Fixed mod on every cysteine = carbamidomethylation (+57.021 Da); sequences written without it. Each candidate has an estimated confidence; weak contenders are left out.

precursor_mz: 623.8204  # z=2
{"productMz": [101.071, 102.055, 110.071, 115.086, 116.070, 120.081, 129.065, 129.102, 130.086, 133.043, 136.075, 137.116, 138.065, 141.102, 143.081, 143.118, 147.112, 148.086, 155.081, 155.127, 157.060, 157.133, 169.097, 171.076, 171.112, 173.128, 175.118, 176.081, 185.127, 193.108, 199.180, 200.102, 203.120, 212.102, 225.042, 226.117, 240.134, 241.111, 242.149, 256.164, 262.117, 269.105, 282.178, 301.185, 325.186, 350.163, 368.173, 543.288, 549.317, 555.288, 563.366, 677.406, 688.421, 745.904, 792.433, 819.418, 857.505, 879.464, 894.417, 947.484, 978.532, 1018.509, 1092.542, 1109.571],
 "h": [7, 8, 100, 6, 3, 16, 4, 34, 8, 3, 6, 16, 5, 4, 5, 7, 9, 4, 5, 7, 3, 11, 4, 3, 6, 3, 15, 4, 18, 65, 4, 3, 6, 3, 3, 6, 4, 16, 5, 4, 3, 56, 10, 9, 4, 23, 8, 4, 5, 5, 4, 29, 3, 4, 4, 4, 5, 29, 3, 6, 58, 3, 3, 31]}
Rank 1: HMVSDKFQVR - high
Mods: none
Mass error: -2.1 ppm
Explained intensity: 54%
Cleavages seen: 7 of 9
Source protein: DNA-directed RNA polymerase I subunit RPA2 (POLR1B, Q9H9Y6)
Location: 1004-1013
Species: Homo sapiens
Precursor neutral mass: 1245.626 Da
Identified fragments: 101.071: immonium Q; 110.071: immonium H; 120.081: immonium F; 175.118: y1; 241.111: a2; 269.105: b2; 350.163: b3-H2O; 368.173: b3; 549.317: y4; 555.288: y9 2+; 677.406: y5; 792.433: y6; 879.464: y7; 978.532: y8; 1092.542: y9-NH3; 1109.571: y9

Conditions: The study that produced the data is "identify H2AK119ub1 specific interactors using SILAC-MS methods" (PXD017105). Species of origin: Homo sapiens. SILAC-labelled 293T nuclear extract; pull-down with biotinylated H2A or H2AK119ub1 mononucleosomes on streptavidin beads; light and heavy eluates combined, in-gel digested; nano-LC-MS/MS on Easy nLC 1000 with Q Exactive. The sample: strain: HEK293T; material: nuclear extract pull-down; extract: mononucleosome pull-down, in-gel digest; bait: H2AK119ub1 mononucleosome and unmodified H2A mononucleosome mixed. Proteins were proteolysed with trypsin. Instrument used: Q Exactive. Fragmentation used: HCD.